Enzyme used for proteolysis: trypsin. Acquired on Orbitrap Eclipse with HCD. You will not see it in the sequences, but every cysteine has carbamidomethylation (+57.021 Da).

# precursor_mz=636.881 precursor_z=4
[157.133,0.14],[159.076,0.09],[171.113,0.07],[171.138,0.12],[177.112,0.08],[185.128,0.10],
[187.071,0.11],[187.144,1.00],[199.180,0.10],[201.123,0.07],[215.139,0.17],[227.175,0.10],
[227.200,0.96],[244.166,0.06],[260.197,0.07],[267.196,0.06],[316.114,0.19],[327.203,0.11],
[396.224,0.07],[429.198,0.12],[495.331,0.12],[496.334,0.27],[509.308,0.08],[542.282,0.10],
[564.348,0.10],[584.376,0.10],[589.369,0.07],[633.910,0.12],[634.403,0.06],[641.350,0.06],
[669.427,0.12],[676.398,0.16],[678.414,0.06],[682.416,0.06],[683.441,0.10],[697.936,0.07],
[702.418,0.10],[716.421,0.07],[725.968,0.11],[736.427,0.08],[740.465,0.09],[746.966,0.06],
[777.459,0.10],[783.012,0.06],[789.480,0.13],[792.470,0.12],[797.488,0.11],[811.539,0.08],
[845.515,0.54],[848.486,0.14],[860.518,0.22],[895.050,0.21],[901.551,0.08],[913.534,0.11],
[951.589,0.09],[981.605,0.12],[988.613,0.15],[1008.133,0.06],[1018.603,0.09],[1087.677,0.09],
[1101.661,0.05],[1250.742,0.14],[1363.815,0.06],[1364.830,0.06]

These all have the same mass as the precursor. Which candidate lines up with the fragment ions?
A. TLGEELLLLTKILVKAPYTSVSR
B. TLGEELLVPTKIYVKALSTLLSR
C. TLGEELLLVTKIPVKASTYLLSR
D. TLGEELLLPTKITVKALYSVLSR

B
Matched b and y fragment ions: 5 for A, 15 for B, 5 for C and 5 for D.

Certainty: 99%
Assigned peaks:
* 187.14 = a2
* 845.52 = y15^2+
* 860.52 = y8
* 895.05 = y16^2+
* 316.11 = int GEE
* 215.14 = b2
* 676.40 = y6
* 988.61 = y9
* 1250.74 = y11
* 789.48 = y7
* 429.20 = int LGEE
* 327.20 = int PTK
* 702.42 = int PTKIYV
* 777.46 = y21^3+
* 1087.68 = y10
* 951.59 = y17^2+
* 589.37 = y5
* 1364.83 = y12 isotope
* 1008.13 = y18^2+
* 682.42 = y12^2+
* 244.17 = a3
* 1363.82 = y12